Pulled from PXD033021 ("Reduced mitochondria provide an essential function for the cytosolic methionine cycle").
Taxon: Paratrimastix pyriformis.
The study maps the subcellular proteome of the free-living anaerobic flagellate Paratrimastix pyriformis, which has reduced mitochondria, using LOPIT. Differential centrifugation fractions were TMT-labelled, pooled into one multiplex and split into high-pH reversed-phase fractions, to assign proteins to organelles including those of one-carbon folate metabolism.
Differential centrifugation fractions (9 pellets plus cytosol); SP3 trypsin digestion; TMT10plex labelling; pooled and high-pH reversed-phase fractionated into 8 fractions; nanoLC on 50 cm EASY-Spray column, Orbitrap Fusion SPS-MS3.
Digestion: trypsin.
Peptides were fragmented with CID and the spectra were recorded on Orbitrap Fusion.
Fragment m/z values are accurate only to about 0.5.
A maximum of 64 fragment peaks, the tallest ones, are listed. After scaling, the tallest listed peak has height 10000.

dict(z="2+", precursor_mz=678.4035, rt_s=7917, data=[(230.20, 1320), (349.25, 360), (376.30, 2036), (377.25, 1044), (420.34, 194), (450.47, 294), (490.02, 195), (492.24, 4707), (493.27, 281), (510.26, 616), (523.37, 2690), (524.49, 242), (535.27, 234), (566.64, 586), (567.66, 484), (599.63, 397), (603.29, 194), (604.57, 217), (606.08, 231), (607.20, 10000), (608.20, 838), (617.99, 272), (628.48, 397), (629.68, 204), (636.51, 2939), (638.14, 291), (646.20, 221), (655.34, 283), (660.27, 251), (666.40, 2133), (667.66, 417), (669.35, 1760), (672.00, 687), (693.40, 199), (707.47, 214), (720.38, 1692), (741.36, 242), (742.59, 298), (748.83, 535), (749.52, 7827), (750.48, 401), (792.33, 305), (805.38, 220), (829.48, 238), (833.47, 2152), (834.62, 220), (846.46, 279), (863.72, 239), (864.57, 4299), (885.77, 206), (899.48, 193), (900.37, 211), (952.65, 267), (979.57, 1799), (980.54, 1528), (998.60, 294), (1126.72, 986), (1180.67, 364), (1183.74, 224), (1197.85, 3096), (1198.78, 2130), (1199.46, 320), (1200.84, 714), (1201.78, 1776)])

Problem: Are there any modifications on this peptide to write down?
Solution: Yes, the peptide carries a TMT 6/10/11-plex tag on the N-terminus and a TMT 6/10/11-plex tag on K7.

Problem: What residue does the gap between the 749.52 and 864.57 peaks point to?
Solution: Observed difference: 115.05. Matching residue: aspartate (D). Residue mass: 115.03.

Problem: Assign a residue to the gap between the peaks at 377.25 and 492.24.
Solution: Delta = 114.99; match: aspartate (D) (residue mass 115.03).

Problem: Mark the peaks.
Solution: y1 at 376.30 | y2 at 523.37 | y3 at 636.51 | y4 at 749.52 | y5 at 864.57 | y6 at 979.57 | b1 at 377.25 | b2 at 492.24 | b3 at 607.20 | b4 at 720.38 | b5 at 833.47 | y5-H2O at 846.46 | a1 at 349.25 | p-H2O 2+ at 669.35 | b2 isotope at 493.27 | y2 isotope at 524.49 | b3 isotope at 608.20 | y4 isotope at 750.48 | b5 isotope at 834.62

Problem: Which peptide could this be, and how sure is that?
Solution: [TMT6plex]-FDDILFK[TMT6plex] [confident]

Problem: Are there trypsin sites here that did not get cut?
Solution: Count: 0.

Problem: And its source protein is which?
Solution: N-acetylglucosamine-1-phosphotransferase subunits alpha/beta (PAPYR_7031, A0ABQ8UGE0), residues 983 to 989.

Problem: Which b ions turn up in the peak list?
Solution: b1, b2, b3, b4 and b5.

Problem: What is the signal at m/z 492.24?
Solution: m/z 492.24 is b2: the first 2 residues (FD), charge 1+.